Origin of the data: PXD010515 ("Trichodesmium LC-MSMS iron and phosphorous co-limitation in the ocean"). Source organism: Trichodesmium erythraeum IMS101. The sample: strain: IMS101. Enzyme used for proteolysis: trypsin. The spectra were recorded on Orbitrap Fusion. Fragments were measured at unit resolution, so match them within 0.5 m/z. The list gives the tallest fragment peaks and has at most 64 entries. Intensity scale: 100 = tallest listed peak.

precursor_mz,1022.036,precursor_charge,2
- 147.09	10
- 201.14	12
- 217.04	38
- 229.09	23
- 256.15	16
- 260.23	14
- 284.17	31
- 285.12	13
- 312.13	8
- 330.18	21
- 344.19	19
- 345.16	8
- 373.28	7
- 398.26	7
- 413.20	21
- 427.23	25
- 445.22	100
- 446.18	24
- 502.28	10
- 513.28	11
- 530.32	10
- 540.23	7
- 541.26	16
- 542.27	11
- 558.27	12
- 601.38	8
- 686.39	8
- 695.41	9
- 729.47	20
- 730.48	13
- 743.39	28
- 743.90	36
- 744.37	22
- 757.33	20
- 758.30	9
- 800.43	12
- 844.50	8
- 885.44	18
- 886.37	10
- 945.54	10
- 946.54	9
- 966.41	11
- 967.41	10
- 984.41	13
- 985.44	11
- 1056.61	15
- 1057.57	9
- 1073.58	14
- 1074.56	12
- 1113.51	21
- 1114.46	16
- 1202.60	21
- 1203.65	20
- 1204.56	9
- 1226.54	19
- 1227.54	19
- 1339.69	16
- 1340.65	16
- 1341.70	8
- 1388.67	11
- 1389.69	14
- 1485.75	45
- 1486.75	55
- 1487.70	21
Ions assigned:
y1 147.09
y2 260.23
y3 373.28
y4 502.28
y5 601.38
y6 729.47
y7 844.50
y8 945.54
y9 1073.58
y10 1202.60
y11 1388.67
y12 1485.75
y12^2 743.39
b2 217.04
b3 330.18
b4 445.22
b5 558.27
y9-NH3 1056.61
b3-H2O 312.13
b4-H2O 427.23
b5-H2O 540.23
a5 530.32
b4 M+1 446.18
y9-NH3 M+1 1057.57
y10 M+1 1203.65
Possible peptides:
#1 TDLDLPWEQTDKVELLK	confident
Modified residues: none | Formula: C92H147N21O31 | Calculated mass: 2042.0572 Da | Matched intensity: 44% | Backbone bonds with an ion: 15 of 16 | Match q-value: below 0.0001 | Protein's organism: Trichodesmium erythraeum | Precursor neutral mass: 2042.057 Da